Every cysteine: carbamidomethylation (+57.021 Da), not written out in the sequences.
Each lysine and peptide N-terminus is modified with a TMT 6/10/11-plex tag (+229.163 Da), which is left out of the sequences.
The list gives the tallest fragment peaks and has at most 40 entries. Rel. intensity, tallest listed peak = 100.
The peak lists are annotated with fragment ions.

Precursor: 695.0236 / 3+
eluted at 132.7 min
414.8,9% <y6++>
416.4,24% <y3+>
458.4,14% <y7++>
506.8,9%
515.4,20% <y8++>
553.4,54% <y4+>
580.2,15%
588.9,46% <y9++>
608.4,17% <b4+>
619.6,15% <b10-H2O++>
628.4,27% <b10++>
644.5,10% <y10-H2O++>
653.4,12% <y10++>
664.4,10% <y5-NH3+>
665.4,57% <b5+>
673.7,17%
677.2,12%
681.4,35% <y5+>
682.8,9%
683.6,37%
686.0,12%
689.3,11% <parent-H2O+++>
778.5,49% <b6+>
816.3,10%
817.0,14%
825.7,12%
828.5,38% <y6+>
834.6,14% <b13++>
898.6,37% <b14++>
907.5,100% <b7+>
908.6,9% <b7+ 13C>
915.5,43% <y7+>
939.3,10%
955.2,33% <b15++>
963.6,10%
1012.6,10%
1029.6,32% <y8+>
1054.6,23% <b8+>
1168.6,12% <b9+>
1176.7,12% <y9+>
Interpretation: SSGFGLEFNSFQHQLR
Chance of being right: 99%
Close rivals: none in contention
Mods: only the fixed ones; Monoisotopic mass: 2082.0486 Da; Precursor error: +0.2 ppm; Matched intensity: 81%; Backbone bonds with an ion: 12 of 15; Protein's organism: Homo sapiens

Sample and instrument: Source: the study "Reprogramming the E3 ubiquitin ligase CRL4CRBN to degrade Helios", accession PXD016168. Sample organism: Homo sapiens. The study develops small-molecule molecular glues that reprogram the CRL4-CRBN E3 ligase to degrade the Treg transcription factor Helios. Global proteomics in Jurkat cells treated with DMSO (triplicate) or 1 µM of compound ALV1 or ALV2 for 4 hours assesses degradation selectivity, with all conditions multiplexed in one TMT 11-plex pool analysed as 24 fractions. The sample: run type: fraction series; strain: Jurkat; material: cells; health: T-cell acute lymphoblastic leukemia cell line; time: 4 hours; tmt channels: vehicle (DMSO) x3, ALV1 1 µM, ALV2 1 µM; fraction: 14. Enzyme: trypsin. How were the spectra acquired? On Orbitrap Fusion Lumos, using CID. Fragments were measured at unit resolution, so match them within 0.5 m/z.